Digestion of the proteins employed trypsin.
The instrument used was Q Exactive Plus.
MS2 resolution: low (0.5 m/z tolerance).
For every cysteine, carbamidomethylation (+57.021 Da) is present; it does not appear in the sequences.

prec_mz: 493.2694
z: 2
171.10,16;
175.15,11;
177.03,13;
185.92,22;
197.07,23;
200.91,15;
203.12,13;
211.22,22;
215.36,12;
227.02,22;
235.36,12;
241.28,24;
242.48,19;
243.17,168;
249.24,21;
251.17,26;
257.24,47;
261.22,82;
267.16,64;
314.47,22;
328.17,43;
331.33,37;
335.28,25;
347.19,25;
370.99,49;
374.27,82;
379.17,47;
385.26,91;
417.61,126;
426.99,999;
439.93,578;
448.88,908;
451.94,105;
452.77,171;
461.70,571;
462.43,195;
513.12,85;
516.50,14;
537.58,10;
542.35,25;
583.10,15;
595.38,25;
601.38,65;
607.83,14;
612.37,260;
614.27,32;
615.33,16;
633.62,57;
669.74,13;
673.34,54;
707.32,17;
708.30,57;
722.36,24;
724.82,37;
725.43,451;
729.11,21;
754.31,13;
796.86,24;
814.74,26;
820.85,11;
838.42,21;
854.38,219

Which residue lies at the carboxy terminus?
Leucine or isoleucine, L/I.

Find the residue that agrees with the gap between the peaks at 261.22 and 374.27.
Spacing 113.05 -> leucine or isoleucine (L/I), residue mass 113.08.

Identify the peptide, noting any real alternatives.
GQAQQVIEL (high)

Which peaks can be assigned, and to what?
y2 at 261.22, y3 at 374.27, y5 at 601.38, b3 at 257.24, b4 at 385.26, b6 at 612.37, b7 at 725.43, b8 at 854.38, y2-H2O at 243.17, b6-NH3 at 595.38

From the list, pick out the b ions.
b3, b4, b6, b7 and b8.

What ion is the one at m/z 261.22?
m/z: 261.22 | Ion: y2 | Description: the last 2 residues (EL), charge 1+